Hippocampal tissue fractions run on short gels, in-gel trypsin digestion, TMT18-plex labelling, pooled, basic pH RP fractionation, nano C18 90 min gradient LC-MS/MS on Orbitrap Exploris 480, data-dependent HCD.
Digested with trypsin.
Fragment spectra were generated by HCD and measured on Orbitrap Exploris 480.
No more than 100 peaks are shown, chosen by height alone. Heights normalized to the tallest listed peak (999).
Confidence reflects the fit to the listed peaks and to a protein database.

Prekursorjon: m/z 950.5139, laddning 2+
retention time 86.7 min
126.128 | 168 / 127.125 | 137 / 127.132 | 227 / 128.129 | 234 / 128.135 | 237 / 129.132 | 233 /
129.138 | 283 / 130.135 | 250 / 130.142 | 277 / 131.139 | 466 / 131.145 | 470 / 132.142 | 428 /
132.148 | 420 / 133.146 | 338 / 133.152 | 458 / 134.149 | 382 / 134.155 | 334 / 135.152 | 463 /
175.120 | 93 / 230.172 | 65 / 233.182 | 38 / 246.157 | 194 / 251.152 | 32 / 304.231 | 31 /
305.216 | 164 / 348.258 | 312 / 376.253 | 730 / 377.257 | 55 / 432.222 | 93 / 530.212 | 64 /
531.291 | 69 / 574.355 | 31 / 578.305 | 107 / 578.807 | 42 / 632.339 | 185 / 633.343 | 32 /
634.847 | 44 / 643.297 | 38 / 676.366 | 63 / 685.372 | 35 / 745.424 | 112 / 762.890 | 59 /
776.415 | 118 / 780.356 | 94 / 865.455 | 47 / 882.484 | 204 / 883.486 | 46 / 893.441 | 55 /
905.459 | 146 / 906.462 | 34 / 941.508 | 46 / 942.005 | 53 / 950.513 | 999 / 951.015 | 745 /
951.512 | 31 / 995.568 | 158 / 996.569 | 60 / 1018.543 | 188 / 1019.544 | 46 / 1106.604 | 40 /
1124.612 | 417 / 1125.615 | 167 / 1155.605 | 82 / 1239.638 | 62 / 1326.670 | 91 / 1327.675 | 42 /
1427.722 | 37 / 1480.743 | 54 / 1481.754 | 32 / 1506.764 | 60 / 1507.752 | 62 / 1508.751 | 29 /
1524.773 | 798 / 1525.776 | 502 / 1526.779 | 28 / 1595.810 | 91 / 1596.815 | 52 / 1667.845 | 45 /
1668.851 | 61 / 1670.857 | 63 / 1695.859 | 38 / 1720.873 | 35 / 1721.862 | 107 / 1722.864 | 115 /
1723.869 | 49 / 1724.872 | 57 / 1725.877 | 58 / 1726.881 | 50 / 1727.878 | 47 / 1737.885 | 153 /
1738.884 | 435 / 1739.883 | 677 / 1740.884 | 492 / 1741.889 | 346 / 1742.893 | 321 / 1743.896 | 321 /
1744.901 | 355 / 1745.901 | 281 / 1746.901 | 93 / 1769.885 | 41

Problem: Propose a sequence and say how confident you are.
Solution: (+304.21)-APTSDEIHITVGEAR
ID confidence: 99%
Could also be: -

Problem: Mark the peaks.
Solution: 126.13 is reporter ion, 127.13 is reporter ion, 127.13 is reporter ion, 128.13 is reporter ion, 128.14 is reporter ion, 129.13 is reporter ion, 129.14 is reporter ion, 130.14 is reporter ion, 130.14 is reporter ion, 131.14 is reporter ion, 131.15 is reporter ion, 132.14 is reporter ion, 132.15 is reporter ion, 133.15 is reporter ion, 133.15 is reporter ion, 134.15 is reporter ion, 134.16 is reporter ion, 135.15 is reporter ion, 175.12 is y1, 246.16 is y2, 251.15 is internal IH, 305.22 is intact tag, 348.26 is a1, 376.25 is b1, 377.26 is b1 isotope, 432.22 is y4, 530.21 is internal PTSDE, 531.29 is y5, 574.36 is b3, 578.31 is b8^2, 578.81 is b8^2 isotope, 632.34 is y6, 633.34 is y6 isotope, 634.85 is b9^2, 643.30 is internal PTSDEI, 676.37 is b10-18^2, 685.37 is b10^2, 745.42 is y7, 762.89 is y14^2, 776.42 is b5, 865.46 is y8-17, 882.48 is y8, 883.49 is y8 isotope, 905.46 is b6, 906.46 is b6 isotope, 941.51 is precursor-18^2, 942.01 is precursor-18^2 isotope, 950.51 is precursor^2, 951.02 is precursor^2 isotope, 951.51 is precursor^2 2nd isotope, 995.57 is y9, 996.57 is y9 isotope, 1018.54 is b7, 1019.54 is b7 isotope, 1106.60 is y10-18, 1124.61 is y10, 1125.62 is y10 isotope, 1155.61 is b8, 1239.64 is y11, 1326.67 is y12, 1327.68 is y12 isotope, 1427.72 is y13, 1506.76 is y14-18, 1507.75 is y14-17, 1508.75 is y14-17 isotope, 1524.77 is y14, 1525.78 is y14 isotope, 1526.78 is y14 2nd isotope

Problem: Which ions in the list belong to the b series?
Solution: b1, b3, b5, b6, b7, b8, b9 and b10.

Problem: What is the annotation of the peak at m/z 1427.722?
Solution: The peak at m/z 1427.722 is the ion y13, which here means the last 13 residues (TSDEIHITVGEAR), charge 1+.

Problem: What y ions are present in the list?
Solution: y1, y2, y4, y5, y6, y7, y8, y9, y10, y11, y12, y13 and y14.

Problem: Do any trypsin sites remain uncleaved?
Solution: Count: 0.